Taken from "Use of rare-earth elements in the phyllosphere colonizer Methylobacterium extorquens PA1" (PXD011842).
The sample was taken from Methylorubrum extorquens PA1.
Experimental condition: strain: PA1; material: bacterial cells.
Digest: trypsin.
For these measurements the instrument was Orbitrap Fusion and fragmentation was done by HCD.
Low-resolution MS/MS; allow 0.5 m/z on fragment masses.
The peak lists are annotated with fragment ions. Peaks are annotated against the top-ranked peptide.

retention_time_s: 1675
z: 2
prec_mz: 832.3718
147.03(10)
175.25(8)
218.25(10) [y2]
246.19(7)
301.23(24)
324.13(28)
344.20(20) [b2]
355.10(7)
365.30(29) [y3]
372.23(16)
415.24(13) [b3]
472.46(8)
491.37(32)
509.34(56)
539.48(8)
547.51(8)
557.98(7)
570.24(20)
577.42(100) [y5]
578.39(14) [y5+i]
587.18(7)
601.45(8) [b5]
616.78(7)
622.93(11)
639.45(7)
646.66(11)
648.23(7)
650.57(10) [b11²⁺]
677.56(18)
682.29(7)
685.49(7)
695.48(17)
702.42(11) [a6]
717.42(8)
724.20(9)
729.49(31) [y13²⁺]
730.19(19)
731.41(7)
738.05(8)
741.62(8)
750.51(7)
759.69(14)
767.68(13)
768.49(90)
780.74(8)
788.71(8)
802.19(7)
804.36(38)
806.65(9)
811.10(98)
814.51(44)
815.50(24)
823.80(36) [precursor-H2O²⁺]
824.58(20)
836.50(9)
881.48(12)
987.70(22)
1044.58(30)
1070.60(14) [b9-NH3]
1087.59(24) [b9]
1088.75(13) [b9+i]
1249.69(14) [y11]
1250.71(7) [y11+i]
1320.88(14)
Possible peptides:
* [+43.0058]-YHAGEEKNDPDFAK, 85%
Precursor mass error: +1.0 ppm
Explained intensity: 29%
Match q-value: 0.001
Neutral mass: 1662.729 Da
Residues the ladder does not order: G4-E5, E6-D9, P10-D11, A13-K14